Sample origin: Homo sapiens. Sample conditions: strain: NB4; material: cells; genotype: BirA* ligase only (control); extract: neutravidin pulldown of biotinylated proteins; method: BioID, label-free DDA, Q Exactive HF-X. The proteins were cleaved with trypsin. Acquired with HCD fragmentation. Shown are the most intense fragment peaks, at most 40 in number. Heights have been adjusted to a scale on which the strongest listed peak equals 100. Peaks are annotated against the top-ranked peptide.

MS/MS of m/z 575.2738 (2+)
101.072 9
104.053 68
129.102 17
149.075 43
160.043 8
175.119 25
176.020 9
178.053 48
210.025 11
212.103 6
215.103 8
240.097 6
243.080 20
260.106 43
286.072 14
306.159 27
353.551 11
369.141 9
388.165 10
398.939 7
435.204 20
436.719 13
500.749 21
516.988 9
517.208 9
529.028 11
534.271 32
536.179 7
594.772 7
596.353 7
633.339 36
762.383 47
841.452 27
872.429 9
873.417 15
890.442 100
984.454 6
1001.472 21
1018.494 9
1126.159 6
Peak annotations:
- y1, 175.119
- y2, 306.159
- y3, 435.204
- y4, 534.271
- y5, 633.339
- y6, 762.383
- y7, 890.442
- y8, 1018.494
- b2, 260.106
- b3, 388.165
- b4, 517.208
- y7-H2O, 872.429
- y7-NH3, 873.417
- y7-H2O++, 436.719
- y8-NH3, 1001.472
- y8-H2O++, 500.749
- b2-NH3, 243.080
- immonium Q, 101.072
- immonium M, 104.053
Peptide matches:
1) MQQEVVEMR (confidence 99%)
PTMs: none | Error: +1.1 ppm | Explained intensity: 66% | Backbone bonds with an ion: 8 of 8 | Protein match: Targeting protein for Xklp2 (TPX2, Q9ULW0) | Position in protein: 221-229 | Order taken from the database: none